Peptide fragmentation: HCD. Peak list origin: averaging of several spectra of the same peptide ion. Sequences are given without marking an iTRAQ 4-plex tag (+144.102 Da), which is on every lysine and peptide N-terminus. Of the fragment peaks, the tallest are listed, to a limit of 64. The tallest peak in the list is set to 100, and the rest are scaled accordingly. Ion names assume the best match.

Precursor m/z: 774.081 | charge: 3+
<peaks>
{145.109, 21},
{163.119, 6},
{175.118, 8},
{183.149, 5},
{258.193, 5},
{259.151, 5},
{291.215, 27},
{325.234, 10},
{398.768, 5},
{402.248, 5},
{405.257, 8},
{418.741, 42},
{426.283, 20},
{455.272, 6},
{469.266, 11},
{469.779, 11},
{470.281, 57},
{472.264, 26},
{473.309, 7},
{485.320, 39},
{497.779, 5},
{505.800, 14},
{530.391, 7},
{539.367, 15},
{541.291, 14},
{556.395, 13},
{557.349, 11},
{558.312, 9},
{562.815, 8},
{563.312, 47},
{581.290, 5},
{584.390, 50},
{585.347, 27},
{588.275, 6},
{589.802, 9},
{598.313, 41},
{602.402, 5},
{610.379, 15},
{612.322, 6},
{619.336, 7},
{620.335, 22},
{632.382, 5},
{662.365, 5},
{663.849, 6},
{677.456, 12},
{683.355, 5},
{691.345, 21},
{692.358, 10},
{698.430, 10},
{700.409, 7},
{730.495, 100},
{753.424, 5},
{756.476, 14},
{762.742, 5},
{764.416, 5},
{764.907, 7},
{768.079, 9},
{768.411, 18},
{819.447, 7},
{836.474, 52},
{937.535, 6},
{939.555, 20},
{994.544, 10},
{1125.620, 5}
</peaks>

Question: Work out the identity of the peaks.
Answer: 175.118: y(1) +R, 610.379: y(3) +YK, 836.474: y(5) +PE, 418.741: y(5)++, 469.266: y(6)++ +T, 994.544: y(7) +G, 497.779: y(7)++, 541.291: y(8)++ +S, 598.313: y(9)++ +N, 691.345: y(11)++ +AD, 530.391: b(2) +KL, 677.456: b(3) +F, 939.555: b(5) +FD, 470.281: b(5)++, 505.800: b(6)++ +A, 1125.620: b(7) +D, 563.312: b(7)++, 620.335: b(8)++ +N, 663.849: b(9)++ +S, 692.358: b(10)++ +G, 819.447: y(5)-NH3, 589.802: y(9)-NH3++, 683.355: b(10)-H2O++, 768.079: parent-H2O+++, 768.411: parent-NH3+++, 662.365: PEYK internal, 145.109: whole tag

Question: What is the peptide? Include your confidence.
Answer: KLFFDADNSGTPEYKR (very high)

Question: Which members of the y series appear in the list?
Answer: y1, y3, y5, y6, y7, y8, y9 and y11.

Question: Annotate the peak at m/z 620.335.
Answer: The ion at m/z 620.335 is b(8)++, corresponding to the first 8 residues (KLFFDADN), charge 2+.